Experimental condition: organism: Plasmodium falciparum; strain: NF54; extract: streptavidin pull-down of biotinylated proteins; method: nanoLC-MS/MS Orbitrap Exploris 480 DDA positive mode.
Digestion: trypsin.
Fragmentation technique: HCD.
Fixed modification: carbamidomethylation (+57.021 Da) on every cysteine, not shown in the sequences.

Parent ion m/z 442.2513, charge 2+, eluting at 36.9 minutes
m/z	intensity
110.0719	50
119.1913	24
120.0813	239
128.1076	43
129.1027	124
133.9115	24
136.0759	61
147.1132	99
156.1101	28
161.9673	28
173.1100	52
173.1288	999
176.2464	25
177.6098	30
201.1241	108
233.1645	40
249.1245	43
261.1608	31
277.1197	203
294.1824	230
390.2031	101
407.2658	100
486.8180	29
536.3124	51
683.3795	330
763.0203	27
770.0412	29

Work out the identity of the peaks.
120.0813 is F immonium | 129.1027 is y1-H2O | 147.1132 is y1 | 173.1288 is a2 | 201.1241 is b2 | 233.1645 is internal-LF-CO | 249.1245 is internal-FE-CO | 261.1608 is internal-LF | 277.1197 is internal-FE | 294.1824 is y2 | 390.2031 is internal-LFE | 407.2658 is y3 | 536.3124 is y4 | 683.3795 is y5

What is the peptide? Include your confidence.
SLFELFK (highly likely) or SIFEIFK (less likely)
The I/L forms fit the peaks equally well.

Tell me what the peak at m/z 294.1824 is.
The identity of the m/z 294.1824 peak is y2: the last 2 residues (FK), charge 1+.

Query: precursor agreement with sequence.
The error is +3.3 ppm relative to the theoretical m/z of 442.2498.

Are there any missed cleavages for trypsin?
Zero missed sites.

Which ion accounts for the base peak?
The identity of the m/z 173.1288 peak is a2: the first 2 residues (SL), charge 1+, minus CO.